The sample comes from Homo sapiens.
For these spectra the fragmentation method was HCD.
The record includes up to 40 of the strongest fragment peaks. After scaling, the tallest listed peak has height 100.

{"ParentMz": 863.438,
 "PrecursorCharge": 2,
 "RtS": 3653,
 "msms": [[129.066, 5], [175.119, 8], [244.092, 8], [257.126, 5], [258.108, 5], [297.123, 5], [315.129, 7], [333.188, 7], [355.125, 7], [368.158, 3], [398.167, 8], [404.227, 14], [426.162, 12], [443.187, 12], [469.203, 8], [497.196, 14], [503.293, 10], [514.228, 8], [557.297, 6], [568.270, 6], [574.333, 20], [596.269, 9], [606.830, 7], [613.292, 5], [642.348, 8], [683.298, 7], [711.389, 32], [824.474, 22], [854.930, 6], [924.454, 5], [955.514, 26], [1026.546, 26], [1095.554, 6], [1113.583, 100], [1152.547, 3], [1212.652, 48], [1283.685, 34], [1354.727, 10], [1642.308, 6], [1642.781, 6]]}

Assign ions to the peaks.
175.119 (y1 +R); 333.188 (y3 +AS); 404.227 (y4 +A); 503.293 (y5 +V); 574.333 (y6 +A); 711.389 (y7 +H); 824.474 (y8 +L); 955.514 (y9 +M); 1026.546 (y10 +A); 1113.583 (y11 +S); 557.297 (y11^2); 1212.652 (y12 +V); 606.830 (y12^2); 1283.685 (y13 +A); 642.348 (y13^2); 1354.727 (y14 +A); 129.066 (b2 +GA); 258.108 (b3 +E); 443.187 (b5 +NA); 514.228 (b6 +A); 613.292 (b7 +V); 1152.547 (b12); 355.125 (b4-17); 426.162 (b5-17); 497.196 (b6-17); 596.269 (b7-17); 683.298 (b8-17); 854.930 (precursor-17^2); 244.092 (EN internal); 257.126 (NAA internal); 315.129 (AEN internal)

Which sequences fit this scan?
GAENAAVSAMLHAVAASR (confidence 99%)

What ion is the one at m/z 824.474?
m/z 824.474 is labelled y8, which refers to the last 8 residues (LHAVAASR), charge 1+.

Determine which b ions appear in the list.
b2, b3, b5, b6, b7 and b12.